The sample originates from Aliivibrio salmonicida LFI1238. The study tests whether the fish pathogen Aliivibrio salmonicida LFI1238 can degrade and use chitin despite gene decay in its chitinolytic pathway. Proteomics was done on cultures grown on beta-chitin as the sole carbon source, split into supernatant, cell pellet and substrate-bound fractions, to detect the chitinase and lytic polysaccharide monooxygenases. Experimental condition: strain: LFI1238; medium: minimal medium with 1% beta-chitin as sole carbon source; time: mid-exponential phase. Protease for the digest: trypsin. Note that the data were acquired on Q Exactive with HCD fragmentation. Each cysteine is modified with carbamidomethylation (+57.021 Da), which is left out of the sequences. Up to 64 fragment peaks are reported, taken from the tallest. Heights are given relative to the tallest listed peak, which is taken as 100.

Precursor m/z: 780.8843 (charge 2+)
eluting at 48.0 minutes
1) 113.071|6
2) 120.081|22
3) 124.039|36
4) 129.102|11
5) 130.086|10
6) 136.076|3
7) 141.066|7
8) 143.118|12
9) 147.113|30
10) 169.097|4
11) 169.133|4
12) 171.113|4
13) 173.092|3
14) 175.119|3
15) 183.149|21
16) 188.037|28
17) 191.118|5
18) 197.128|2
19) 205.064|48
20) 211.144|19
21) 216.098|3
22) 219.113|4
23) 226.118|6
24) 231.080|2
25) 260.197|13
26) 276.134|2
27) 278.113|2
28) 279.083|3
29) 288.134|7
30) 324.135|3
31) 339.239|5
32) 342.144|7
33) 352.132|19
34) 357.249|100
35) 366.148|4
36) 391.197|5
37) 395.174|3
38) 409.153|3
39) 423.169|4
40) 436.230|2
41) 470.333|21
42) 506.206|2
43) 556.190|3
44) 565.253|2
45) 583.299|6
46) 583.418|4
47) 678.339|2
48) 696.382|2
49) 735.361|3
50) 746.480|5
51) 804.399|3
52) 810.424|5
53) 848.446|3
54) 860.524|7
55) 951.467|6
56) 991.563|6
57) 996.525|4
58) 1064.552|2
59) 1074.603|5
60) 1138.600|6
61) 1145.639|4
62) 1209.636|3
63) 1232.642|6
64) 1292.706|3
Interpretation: GM[Oxidation]FAM[Oxidation]MNYLLPLK
Assignment confidence: very strong
Mods: oxidation on M2 and oxidation on M5; Calculated monoisotopic mass: 1559.7550 Da; Matched intensity: 71%; Bond coverage: 11 of 12; Taxon: Aliivibrio salmonicida; Residues the ladder does not order: G1-M2
Identified fragments:
147.113,y1
260.197,y2
357.249,y3
470.333,y4
583.418,y5
746.480,y6
860.524,y7
991.563,y8
1138.600,y9
1209.636,y10
205.064,b2
352.132,b3
423.169,b4
129.102,y1-H2O
130.086,y1-NH3
339.239,y3-H2O
1074.603,y9-CH4SO
1145.639,y10-CH4SO
1292.706,y11-CH4SO
141.066,b2-CH4SO
288.134,b3-CH4SO
506.206,b5-CH4SO
324.135,a3
395.174,a4
183.149,internal-LP-CO
191.118,internal-FA-CO
211.144,internal-LP
219.113,internal-FA
278.113,internal-NY
279.083,internal-M[Oxidation]M
366.148,internal-M[Oxidation]FA
391.197,internal-NYL
409.153,internal-MNY
556.190,internal-M[Oxidation]MNY
120.081,imm. F
136.076,imm. Y